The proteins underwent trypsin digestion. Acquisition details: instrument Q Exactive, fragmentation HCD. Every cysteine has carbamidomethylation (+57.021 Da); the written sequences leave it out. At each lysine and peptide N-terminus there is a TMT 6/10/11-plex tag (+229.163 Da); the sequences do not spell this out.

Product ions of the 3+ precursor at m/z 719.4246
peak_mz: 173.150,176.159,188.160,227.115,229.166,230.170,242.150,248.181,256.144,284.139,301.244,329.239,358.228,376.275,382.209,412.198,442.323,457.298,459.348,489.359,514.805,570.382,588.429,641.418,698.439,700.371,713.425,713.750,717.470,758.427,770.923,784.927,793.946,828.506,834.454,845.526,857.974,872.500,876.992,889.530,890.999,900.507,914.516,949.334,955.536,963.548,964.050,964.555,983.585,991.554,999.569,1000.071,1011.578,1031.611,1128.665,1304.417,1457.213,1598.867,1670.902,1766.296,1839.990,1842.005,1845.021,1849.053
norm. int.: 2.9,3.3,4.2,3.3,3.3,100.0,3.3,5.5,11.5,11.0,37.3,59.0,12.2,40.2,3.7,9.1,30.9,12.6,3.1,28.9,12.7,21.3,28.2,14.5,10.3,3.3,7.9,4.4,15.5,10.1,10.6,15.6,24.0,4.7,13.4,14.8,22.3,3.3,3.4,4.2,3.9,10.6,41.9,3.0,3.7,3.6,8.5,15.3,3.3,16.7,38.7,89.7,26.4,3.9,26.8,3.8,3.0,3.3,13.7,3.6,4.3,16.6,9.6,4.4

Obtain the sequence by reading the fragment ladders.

Since the precursor at m/z 719.4246 has charge 3+, its neutral mass is 2155.252 Da.

In the y series, reading runs from the C-terminus and begins at water plus a proton (19.018):
y1 376.275: +357.257 = K(+229.16)
y2 489.359: +113.084 = L/I
y3 588.429: +99.070 = V
y4 717.470: +129.041 = E
y5 845.526: +128.056 = Q
y6 1031.611: +186.085 = W
y7 1128.665: +97.054 = P
Remaining mass between the last y ion and MH+: 1027.59 = residues not identified by this step

Stepping through the b ions from the N-terminus, beginning from a proton (1.007):
b1 329.239: +328.232 = V with the terminal +229.16
b2 442.323: +113.084 = L/I
b3 570.382: +128.059 = Q
b4 641.418: +71.036 = A
b5 698.439: +57.021 = G
b7 872.500: +174.061 = perhaps S + S

b 872.500 plus y 1128.665 differs from the neutral mass plus two protons by 156.10 = R

Combined: VLQAG{174.061}RPWQEVLK. These steps give only the mass of each gap. Read L as L or I.

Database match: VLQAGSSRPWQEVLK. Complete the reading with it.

174.061 Da is SS, whose residues add up to 174.064.
The peptide's calculated mass is 2155.252 Da.

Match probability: 99%
Fragment ions: 230.170 cleaved tag, 242.150 int. LQ, 256.144 int. PW-28, 284.139 int. PW, 301.244 a1, 329.239 b1, 376.275 y1, 412.198 int. PWQ, 442.323 b2, 489.359 y2, 514.805 b8^2, 570.382 b3, 588.429 y3, 641.418 b4, 698.439 b5, 713.425 prec-18^3, 713.750 prec-17^3, 717.470 y4, 758.427 y11^2, 784.927 b12^2, 793.946 y12^2, 828.506 y5-17, 834.454 b13^2, 845.526 y5, 857.974 y13^2, 872.500 b7, 890.999 b14^2, 914.516 y14^2, 1011.578 b8-17, 1031.611 y6, 1128.665 y7